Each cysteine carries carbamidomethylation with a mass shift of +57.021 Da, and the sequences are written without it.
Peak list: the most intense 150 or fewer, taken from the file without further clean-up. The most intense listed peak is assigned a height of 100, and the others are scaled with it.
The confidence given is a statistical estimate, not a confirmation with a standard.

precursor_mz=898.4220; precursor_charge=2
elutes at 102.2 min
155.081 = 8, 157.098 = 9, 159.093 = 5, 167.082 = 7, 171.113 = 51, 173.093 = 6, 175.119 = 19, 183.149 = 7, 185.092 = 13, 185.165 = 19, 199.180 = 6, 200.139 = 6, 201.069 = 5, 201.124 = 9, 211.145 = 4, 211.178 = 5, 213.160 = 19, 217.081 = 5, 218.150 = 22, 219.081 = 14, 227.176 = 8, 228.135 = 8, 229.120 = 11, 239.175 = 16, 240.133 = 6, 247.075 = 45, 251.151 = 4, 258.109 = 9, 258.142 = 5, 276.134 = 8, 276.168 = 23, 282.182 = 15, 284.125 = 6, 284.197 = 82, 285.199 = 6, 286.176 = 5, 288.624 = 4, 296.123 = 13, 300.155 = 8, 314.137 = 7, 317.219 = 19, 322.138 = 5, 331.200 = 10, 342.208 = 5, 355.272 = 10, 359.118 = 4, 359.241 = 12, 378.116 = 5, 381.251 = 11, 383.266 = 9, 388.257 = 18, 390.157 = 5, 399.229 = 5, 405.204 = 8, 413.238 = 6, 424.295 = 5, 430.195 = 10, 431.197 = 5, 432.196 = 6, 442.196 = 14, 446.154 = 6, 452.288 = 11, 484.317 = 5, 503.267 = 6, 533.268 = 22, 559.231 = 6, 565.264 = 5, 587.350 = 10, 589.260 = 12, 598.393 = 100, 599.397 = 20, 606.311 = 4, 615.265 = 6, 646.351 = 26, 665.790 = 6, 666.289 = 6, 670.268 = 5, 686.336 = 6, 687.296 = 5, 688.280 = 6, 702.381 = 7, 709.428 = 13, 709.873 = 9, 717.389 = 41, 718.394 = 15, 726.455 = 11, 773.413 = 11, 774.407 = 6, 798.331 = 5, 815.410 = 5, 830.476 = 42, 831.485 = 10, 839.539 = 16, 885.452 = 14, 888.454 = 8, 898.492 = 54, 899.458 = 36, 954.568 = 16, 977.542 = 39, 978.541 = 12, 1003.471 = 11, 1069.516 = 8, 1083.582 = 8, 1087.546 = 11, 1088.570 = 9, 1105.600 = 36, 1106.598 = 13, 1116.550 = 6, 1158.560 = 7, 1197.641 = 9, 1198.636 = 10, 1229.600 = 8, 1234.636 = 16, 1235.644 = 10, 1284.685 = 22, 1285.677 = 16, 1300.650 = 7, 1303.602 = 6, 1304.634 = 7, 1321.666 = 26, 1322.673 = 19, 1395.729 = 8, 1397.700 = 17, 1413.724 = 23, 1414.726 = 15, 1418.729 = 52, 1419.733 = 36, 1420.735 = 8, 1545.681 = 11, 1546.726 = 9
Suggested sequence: MDMPSEQFLAIQETR (prob. 99%)
Molecular formula: C76H122N20O26S2 | Calculated monoisotopic mass: 1794.8281 Da | Explained intensity: 34% | Protein match: Uncharacterized protein (Rmet_4721, Q1LE43) | Residues: 1-15 | Precursor neutral mass: 1794.829 Da
Annotation:
y1 +R	175.119
y2 +T	276.168
y3 +E	405.204
y4 +Q	533.268
y5 +I	646.351
y6 +A	717.389
y7 +L	830.476
y8 +F	977.542
y9 +Q	1105.600
y10 +E	1234.636
y11 +S	1321.666
y12 +P	1418.729
y12++	709.873
b2 +MD	247.075
b3 +M	378.116
y9-NH3	1088.570
a2	219.081
internal-PSE-H2O	296.123
internal-PSE	314.137
internal-PSEQ	442.196
internal-PSEQF	589.260
y6 iso1	718.394
y7 iso1	831.485
y8 iso1	978.541
y9 iso1	1106.598
y10 iso1	1235.644
y11 iso1	1322.673
y12 iso1	1419.733
y12 iso2	1420.735

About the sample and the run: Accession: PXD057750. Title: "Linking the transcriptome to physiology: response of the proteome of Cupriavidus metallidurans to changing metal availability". Sample species: Cupriavidus metallidurans CH34. Conditions of this sample: medium: Tris-buffered mineral salt medium with sodium gluconate. Peptides were generated by digestion with trypsin. Precursors were fragmented using HCD; instrument: Orbitrap Exploris 480.